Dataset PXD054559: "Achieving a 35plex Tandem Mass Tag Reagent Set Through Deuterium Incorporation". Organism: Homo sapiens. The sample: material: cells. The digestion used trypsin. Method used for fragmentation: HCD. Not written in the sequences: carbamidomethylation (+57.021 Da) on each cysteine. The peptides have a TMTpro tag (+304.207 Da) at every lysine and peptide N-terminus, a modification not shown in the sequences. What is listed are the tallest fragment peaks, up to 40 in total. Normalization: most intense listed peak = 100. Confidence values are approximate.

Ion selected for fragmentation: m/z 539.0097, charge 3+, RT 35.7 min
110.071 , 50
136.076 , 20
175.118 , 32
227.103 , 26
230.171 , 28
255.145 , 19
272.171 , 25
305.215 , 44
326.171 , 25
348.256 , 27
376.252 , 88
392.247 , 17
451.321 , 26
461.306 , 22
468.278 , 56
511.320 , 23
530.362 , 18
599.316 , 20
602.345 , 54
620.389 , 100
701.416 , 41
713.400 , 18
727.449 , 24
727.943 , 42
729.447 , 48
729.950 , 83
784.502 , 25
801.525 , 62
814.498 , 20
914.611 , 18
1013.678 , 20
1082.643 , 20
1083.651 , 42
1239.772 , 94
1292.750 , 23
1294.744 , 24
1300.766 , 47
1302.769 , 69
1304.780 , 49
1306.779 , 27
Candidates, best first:
1. APEVLPKPR: 99%
PTMs: only the fixed ones | Monoisotopic mass: 1614.0114 Da | Precursor mass error: -2.6 ppm | Backbone bonds with an ion: 6 of 8 | Precursor neutral mass: 1614.007 Da | Order not shown by the fragments: P2-E3, P6-K7
Identified fragments:
110.071 , 50 <unknown>
136.076 , 20 <unknown>
175.118 , 32 <y(1)>
227.103 , 26 <int PE>
230.171 , 28 <unknown>
255.145 , 19 <y(2)-NH3>
272.171 , 25 <y(2)>
305.215 , 44 <intact tag>
326.171 , 25 <int PEV>
348.256 , 27 <a(1)>
376.252 , 88 <b(1)>
392.247 , 17 <unknown>
451.321 , 26 <unknown>
461.306 , 22 <unknown>
468.278 , 56 <unknown>
511.320 , 23 <unknown>
530.362 , 18 <int PK>
599.316 , 20 <unknown>
602.345 , 54 <b(3)>
620.389 , 100 <y(8)²⁺>
701.416 , 41 <b(4)>
713.400 , 18 <unknown>
727.449 , 24 <unknown>
727.943 , 42 <unknown>
729.447 , 48 <unknown>
729.950 , 83 <unknown>
784.502 , 25 <y(4)-NH3>
801.525 , 62 <y(4)>
814.498 , 20 <b(5)>
914.611 , 18 <y(5)>
1013.678 , 20 <y(6)>
1082.643 , 20 <unknown>
1083.651 , 42 <unknown>
1239.772 , 94 <y(8)>
1292.750 , 23 <unknown>
1294.744 , 24 <unknown>
1300.766 , 47 <unknown>
1302.769 , 69 <unknown>
1304.780 , 49 <unknown>
1306.779 , 27 <unknown>